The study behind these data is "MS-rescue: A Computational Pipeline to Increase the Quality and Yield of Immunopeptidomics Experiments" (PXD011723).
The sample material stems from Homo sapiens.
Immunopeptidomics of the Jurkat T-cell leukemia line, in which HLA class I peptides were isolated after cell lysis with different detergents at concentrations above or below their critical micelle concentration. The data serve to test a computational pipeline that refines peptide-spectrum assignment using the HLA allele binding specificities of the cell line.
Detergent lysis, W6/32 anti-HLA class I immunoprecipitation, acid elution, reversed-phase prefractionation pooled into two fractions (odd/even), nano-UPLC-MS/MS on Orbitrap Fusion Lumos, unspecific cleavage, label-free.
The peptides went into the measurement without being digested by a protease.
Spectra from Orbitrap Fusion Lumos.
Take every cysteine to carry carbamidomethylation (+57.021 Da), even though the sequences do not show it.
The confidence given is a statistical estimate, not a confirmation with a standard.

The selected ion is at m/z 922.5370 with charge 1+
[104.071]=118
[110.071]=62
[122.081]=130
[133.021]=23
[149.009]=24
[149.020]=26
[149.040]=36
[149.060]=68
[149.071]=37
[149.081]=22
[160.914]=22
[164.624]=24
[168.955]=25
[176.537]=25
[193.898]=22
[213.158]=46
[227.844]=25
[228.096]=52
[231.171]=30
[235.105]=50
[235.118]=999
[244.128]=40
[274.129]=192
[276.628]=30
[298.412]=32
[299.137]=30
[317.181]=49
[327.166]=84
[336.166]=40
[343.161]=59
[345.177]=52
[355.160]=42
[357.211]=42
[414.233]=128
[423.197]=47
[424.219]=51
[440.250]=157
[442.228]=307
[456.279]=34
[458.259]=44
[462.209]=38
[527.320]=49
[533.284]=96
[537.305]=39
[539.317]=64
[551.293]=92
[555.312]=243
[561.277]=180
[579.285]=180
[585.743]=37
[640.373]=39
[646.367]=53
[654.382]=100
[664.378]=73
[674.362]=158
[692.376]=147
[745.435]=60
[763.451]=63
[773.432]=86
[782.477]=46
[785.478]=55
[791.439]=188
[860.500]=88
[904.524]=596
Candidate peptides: {"HPTSGVIVL": "99%"}
Share of listed intensity explained: 62% | Cleavages seen: 7 of 8 | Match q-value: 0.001 | From protein: Protocadherin Fat 1 (FAT1, Q14517) | Residues the ladder does not order: G5-V6
Fragment assignments:
  110.07 immonium H
  213.16 y2-H2O
  231.17 y2
  235.12 b2
  244.13 internal SGV
  336.17 b3
  343.16 internal PTSG
  345.18 internal TSGV
  357.21 internal SGVI
  423.20 b4
  442.23 internal PTSGV
  462.21 b5-H2O
  551.29 a6
  555.31 internal PTSGVI
  561.28 b6-H2O
  579.29 b6
  664.38 a7
  674.36 b7-H2O
  692.38 b7
  773.43 b8-H2O
  785.48 y8
  791.44 b8
  904.52 precursor-H2O